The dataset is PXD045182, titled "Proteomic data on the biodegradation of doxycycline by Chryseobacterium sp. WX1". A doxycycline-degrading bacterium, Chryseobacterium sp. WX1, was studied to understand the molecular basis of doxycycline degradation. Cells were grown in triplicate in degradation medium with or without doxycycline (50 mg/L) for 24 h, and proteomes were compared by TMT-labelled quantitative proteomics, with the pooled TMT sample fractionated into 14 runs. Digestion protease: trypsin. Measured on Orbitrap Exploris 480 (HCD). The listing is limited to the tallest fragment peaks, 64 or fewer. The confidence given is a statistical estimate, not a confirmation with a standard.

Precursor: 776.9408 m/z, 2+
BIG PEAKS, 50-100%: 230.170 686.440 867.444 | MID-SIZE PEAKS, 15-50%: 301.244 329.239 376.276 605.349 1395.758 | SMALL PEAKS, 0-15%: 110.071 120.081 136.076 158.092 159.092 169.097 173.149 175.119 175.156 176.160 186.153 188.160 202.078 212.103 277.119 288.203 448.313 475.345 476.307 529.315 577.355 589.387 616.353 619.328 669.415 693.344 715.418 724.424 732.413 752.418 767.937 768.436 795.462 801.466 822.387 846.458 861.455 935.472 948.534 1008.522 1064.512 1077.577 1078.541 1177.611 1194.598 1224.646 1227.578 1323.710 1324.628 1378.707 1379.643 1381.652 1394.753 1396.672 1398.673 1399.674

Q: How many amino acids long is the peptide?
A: 9 amino acid residues.

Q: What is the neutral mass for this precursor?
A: 1551.867 Da; that is (m/z − 1.00728) times 2.

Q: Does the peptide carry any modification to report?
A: Yes. Modification(s): a TMT 6/10/11-plex tag on the N-terminus and a TMT 6/10/11-plex tag on K9.

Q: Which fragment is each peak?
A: [(120.081, "Imm-F"), (212.103, "internal-PN"), (230.170, "whole tag"), (277.119, "internal-FE"), (301.244, "a1"), (329.239, "b1"), (376.276, "y1"), (448.313, "a2"), (475.345, "y2"), (476.307, "b2"), (577.355, "a3"), (589.387, "y3"), (605.349, "b3"), (669.415, "y4-NH3"), (686.440, "y4"), (724.424, "a4"), (752.418, "b4"), (767.937, "precursor-H2O²⁺"), (768.436, "precursor-NH3²⁺"), (801.466, "y5"), (867.444, "b5"), (948.534, "y6"), (1077.577, "y7"), (1078.541, "b7"), (1177.611, "b8"), (1224.646, "y8")]

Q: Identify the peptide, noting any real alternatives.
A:
* (tmt)-VFEFDPNVK(tmt), firm, 99%